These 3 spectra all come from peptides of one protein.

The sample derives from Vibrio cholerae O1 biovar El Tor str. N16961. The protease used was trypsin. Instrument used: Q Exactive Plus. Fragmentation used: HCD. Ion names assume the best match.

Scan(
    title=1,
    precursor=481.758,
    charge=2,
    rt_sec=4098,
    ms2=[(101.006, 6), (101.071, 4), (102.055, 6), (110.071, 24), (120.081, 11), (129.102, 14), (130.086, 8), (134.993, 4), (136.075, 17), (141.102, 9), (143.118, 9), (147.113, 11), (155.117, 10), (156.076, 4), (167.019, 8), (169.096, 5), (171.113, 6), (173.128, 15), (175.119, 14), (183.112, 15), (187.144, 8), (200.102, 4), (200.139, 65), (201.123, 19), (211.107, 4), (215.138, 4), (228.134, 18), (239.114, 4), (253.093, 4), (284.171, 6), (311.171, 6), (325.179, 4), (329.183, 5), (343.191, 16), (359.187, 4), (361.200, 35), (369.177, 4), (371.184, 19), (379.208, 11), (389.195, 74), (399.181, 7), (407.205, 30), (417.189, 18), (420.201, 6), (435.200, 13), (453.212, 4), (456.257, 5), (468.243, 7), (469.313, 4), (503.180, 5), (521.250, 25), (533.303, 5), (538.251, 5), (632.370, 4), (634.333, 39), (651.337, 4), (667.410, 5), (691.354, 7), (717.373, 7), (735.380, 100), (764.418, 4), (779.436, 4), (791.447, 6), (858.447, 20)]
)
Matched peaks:
175.119: y1
420.201: y3
521.250: y4
634.333: y5
735.380: y6
228.134: b2
329.183: b3
717.373: y6-H2O
359.187: y6-H2O²⁺
211.107: b2-NH3
311.171: b3-H2O
200.139: a2
Match: NLTLTNMR, probability 0.99

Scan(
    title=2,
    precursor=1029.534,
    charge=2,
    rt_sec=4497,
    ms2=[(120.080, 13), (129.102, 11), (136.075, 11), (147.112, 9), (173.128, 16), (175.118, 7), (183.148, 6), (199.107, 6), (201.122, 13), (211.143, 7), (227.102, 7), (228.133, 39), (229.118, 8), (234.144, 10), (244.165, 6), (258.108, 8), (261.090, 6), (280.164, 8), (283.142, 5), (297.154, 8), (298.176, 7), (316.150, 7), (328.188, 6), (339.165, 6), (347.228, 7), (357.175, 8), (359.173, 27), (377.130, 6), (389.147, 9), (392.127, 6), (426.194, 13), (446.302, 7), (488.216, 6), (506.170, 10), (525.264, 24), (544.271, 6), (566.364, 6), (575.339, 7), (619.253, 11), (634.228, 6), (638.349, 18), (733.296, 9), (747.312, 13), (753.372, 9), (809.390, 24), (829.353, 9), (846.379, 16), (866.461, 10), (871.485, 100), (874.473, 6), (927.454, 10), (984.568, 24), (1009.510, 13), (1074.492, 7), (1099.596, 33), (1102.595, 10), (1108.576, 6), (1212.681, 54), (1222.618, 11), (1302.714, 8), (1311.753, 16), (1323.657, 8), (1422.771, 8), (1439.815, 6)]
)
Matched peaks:
147.112: y1
234.144: y2
347.228: y3
575.339: y5
871.485: y8
984.568: y9
1099.596: y10
1212.681: y11
1311.753: y12
1439.815: y13
228.133: b2
359.173: b3
619.253: b5
747.312: b6
846.379: b7
1074.492: b9
129.102: y1-H2O
1422.771: y13-NH3
829.353: b7-NH3
173.128: internal IS-CO
183.148: internal IP-CO
201.122: internal IS
211.143: internal IP
229.118: internal LD
258.108: internal EQ
261.090: internal ME
297.154: internal PAQ
328.188: internal VLD
339.165: internal EQV-H2O
357.175: internal EQV
377.130: internal NMM
389.147: internal MEQ
392.127: internal MME
426.194: internal PAQE
488.216: internal MEQV
506.170: internal NMME
525.264: internal PAQEV
638.349: internal PAQEVI
Match: INMMEQVLDIPAQEVISK, probability 0.99

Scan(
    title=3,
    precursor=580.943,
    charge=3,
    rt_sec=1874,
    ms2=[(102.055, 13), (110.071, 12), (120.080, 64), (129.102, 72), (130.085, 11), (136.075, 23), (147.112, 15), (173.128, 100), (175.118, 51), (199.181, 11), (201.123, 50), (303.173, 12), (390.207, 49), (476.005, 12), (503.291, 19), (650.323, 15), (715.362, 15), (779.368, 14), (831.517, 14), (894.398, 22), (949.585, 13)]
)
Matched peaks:
175.118: y1
303.173: y2
390.207: y3
503.291: y4
650.323: y5
779.368: y6
894.398: y7
201.123: b2
173.128: a2
102.055: imm(E)
Match: TVLGSM(ox)ELDEM(ox)LSQR, probability 0.99

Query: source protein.
Protein QmcA (VC_0976, Q9KTC6).

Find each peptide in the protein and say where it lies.
INMMEQVLDIPAQEVISK (63-80), NLTLTNMR (114-121), TVLGSMELDEMLSQR (122-136).

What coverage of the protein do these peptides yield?
Covered residues: 41/306 (13%).